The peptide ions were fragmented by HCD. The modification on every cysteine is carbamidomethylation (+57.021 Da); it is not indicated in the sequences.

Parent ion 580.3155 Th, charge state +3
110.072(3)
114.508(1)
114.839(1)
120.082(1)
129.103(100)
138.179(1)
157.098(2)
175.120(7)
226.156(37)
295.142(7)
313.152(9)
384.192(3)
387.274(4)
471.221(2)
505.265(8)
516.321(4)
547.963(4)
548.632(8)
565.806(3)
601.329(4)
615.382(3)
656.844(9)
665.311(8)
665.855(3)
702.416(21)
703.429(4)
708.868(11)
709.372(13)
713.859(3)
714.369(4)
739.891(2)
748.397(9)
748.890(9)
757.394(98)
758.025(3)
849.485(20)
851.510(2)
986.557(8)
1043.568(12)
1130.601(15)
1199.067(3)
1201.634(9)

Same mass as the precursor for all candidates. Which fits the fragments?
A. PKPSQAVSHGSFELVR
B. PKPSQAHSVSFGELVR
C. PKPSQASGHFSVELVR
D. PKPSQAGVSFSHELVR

PKPSQASGHFSVELVR, listed as C. For the b and y ions, the match counts are 10 for A, 10 for B, 15 for C and 10 for D.

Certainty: 99%
Ion assignments:
175.120	y1
387.274	y3
516.321	y4
615.382	y5
702.416	y6
849.485	y7
986.557	y8
1043.568	y9
1130.601	y10
565.806	y10^2
1201.634	y11
601.329	y11^2
708.868	y13^2
757.394	y14^2
505.265	y14^3
547.963	y15^3
226.156	b2
656.844	y12-NH3^2
748.397	y14-H2O^2
748.890	y14-NH3^2
295.142	internal PSQ-H2O
313.152	internal PSQ
384.192	internal PSQA
471.221	internal PSQAS
110.072	imm(H)
120.082	imm(F)
709.372	y13^2 13C